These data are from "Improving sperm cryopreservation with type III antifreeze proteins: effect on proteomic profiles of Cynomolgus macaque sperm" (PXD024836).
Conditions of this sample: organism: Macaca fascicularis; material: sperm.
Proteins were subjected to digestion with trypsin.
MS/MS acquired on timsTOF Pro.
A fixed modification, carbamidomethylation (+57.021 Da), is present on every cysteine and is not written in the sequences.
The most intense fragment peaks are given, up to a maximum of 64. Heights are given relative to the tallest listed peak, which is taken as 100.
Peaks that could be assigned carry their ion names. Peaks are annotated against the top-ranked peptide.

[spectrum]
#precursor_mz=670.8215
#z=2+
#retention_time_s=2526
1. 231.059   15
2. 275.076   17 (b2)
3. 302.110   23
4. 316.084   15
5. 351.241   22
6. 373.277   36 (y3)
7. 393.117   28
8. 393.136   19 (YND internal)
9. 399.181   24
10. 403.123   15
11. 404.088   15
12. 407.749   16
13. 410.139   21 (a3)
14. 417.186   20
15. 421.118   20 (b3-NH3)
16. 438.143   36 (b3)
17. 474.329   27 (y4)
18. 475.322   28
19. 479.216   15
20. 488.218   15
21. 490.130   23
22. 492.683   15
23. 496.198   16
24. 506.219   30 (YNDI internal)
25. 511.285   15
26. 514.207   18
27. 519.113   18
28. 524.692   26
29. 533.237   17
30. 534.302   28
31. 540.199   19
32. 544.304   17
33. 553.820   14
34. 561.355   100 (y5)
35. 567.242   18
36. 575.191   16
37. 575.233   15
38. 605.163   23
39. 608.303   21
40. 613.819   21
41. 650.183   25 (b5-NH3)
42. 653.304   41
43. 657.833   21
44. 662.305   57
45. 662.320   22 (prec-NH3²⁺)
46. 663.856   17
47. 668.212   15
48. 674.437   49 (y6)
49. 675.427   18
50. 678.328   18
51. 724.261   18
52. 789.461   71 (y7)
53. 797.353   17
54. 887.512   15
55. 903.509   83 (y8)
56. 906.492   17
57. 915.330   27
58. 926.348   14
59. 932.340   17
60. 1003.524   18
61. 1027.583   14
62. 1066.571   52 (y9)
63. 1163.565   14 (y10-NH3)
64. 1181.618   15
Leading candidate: CNYNDISTLLK [almost certain]
PTMs: only the fixed ones | Calculated mass: 1339.6442 Da | Precursor mass error: -11.7 ppm | Explained intensity: 40% | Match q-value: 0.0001 | Neutral mass: 1339.628 Da | Peptide ends: one end was not made by the enzyme